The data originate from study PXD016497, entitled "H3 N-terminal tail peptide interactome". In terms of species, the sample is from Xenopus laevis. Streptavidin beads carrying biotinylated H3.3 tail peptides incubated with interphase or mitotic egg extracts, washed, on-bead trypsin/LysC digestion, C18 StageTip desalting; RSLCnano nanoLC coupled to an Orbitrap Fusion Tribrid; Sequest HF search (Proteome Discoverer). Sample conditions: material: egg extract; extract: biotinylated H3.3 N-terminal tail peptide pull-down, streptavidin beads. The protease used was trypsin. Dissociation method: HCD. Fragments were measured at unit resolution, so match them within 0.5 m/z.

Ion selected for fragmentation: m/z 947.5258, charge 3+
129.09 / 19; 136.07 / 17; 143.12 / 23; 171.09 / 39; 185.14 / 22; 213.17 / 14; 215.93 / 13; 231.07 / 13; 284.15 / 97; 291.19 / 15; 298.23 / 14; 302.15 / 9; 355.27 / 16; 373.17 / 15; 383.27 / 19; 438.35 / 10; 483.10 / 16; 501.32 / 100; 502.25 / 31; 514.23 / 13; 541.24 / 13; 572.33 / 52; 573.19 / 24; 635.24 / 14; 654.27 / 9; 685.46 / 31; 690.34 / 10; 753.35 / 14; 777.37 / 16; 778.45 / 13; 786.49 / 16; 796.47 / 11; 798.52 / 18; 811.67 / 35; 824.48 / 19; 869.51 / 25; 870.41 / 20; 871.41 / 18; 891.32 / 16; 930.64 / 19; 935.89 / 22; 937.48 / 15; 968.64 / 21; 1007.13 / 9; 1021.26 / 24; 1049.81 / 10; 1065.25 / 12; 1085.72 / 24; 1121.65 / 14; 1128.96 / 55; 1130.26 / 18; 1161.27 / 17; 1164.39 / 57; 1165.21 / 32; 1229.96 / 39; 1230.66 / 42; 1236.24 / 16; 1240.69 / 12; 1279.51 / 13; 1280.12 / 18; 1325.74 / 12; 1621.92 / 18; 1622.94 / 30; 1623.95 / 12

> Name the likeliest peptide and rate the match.
GILVMASQYQQPAEKDLVAILAPLSGK (99%)

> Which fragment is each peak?
129.09 y1-H2O, 136.07 immonium Y, 143.12 a2, 171.09 b2, 284.15 b3, 291.19 y3, 355.27 a4, 383.27 b4, 501.32 y5, 502.25 y5+i, 514.23 b5, 572.33 y6, 573.19 y6+i, 685.46 y7, 798.52 y8, 811.67 y16^2, 869.51 y9, 930.64 y18-H2O^2, 937.48 b17^2, 968.64 y10, 1021.26 y19^2, 1128.96 y21^2, 1164.39 y22^2, 1229.96 y23^2, 1279.51 y24^2, 1621.92 y16

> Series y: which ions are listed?
y3, y5, y6, y7, y8, y9, y10, y16, y19, y21, y22, y23 and y24.

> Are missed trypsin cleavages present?
The enzyme failed to cut after K15, giving a count of 1.

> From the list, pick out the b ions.
b2, b3, b4, b5 and b17.